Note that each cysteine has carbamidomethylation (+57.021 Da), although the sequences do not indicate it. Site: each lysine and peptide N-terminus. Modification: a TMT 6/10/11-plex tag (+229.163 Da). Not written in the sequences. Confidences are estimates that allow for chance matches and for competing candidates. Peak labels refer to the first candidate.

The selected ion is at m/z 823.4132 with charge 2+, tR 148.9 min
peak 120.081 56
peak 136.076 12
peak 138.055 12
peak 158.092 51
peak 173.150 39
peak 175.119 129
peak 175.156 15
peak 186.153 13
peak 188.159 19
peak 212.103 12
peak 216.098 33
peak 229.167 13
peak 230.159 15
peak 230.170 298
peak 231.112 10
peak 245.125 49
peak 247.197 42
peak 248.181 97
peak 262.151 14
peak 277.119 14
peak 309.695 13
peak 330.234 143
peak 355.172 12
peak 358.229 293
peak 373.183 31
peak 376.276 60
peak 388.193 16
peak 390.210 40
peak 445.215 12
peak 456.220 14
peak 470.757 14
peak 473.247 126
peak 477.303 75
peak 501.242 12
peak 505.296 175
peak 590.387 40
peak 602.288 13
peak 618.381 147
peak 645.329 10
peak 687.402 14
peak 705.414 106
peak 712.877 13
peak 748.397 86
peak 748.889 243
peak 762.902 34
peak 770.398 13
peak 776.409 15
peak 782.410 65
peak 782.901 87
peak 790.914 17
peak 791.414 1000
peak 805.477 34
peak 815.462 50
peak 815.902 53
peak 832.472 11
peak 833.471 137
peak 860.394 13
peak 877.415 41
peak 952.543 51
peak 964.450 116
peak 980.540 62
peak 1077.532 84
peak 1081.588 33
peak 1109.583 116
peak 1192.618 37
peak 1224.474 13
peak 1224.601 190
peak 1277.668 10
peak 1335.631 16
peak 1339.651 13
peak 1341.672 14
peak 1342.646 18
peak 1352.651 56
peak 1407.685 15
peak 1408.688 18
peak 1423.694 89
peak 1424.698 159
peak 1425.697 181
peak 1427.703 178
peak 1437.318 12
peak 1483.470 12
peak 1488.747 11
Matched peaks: 175.119 y(1) +R, 262.151 y(2) +S, 390.210 y(3) +Q, 358.229 b(1) +Q, 505.296 b(2) +F, 618.381 b(3) +L, 705.414 b(4) +S, 833.471 b(5) +Q, 980.540 b(6) +F, 1109.583 b(7) +E, 158.092 y(1)-NH3, 245.125 y(2)-NH3, 373.183 y(3)-NH3, 473.247 y(4)-CH4SO, 602.288 y(5)-CH4SO, 877.415 y(7)-CH4SO, 964.450 y(8)-CH4SO, 1077.532 y(9)-CH4SO, 1224.601 y(10)-CH4SO, 687.402 b(4)-H2O, 815.462 b(5)-H2O, 1192.618 b(8)-CH4SO, 330.234 a(1), 477.303 a(2), 590.387 a(3), 805.477 a(5), 952.543 a(6), 1081.588 a(7), 791.414 precursor-CH4SO++, 120.081 imm F, 230.170 cleaved tag
Suggested sequence: QFLSQFEM[Oxidation]QSR
Confidence: secure, 99%
Calculated monoisotopic mass: 1644.8133 Da; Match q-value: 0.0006; Protein: Cleavage and polyadenylation specificity factor subunit 6 (CPSF6, Q16630); Precursor neutral mass: 1644.812 Da

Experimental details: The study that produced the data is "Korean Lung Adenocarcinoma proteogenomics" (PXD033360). Source species: Homo sapiens. Recorded for this sample: material: lung tissue; clinical group: never-smoker lung adenocarcinoma without EGFR or ALK alteration; extract: tryptic peptides, high-pH reversed-phase fraction, global proteome; fraction: 10. The digestion used trypsin. Spectra were acquired by HCD fragmentation; the instrument was Q Exactive.